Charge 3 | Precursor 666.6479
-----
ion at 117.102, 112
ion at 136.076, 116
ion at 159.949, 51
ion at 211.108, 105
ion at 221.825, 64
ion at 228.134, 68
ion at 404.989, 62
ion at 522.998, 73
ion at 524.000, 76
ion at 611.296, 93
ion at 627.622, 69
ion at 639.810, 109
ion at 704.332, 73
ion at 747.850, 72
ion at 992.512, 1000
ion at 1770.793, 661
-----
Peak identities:
136.076,imm Y
211.108,b2-NH3
228.134,b2
611.296,y11^2
639.810,y12^2
992.512,y8
1770.793,y17
Ranking:
#1 VQGGYSQGGGDHGRPQQNR 0.60

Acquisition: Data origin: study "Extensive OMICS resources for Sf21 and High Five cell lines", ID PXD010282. The study covers Spodoptera frugiperda and Trichoplusia ni. Sample details: strain: Sf21; material: cells; extract: tryptic peptides, high pH reversed-phase prefractionated; method: MaxQuant Andromeda peak list, HCD FTMS. Digestion protease: trypsin. Multiply charged fragments may be listed at their singly charged m/z, since the data were charge-deconvoluted.